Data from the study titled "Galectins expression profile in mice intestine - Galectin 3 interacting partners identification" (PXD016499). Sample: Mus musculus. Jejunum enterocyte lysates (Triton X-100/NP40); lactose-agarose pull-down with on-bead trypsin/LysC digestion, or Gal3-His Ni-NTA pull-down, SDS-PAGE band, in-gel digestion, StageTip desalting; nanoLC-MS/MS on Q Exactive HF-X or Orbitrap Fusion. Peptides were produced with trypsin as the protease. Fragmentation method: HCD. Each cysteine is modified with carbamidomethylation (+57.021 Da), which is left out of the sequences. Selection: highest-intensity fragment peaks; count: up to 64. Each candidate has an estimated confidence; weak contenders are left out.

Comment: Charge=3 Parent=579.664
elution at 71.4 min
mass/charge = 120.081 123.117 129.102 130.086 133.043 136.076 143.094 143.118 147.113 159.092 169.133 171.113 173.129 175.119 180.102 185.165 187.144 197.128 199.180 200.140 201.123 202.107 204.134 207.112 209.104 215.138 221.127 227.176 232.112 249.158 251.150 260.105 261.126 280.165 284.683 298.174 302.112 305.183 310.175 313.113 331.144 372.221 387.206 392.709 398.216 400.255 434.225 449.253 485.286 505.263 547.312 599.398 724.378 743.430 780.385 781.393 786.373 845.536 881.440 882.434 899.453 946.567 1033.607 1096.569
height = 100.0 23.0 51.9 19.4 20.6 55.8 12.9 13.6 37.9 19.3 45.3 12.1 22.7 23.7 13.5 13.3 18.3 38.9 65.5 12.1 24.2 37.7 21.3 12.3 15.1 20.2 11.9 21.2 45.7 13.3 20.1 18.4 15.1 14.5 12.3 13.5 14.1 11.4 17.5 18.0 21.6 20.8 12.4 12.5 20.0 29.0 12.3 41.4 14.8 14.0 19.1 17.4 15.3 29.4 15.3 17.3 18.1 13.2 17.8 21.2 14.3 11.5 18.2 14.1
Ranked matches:
#1 LLCVAFSTFVAKPVGK [99%]
Elemental formula: C82H133N19O20S | Explained intensity: 30% | Cleavages seen: 7 of 15 | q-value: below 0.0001 | Protein: Acetyl-coenzyme A thioesterase (Acot12, Q9DBK0) | Position in protein: 104-119 | Protein's organism: Mus musculus
Ion assignments:
mz,ion
147.113,y1
204.134,y2
400.255,y4
946.567,y9
1033.607,y10
227.176,b2
387.206,b3
129.102,y1-H2O
130.086,y1-NH3
199.180,a2
331.144,internal-CVA
120.081,imm(F)
133.043,imm(C(cam))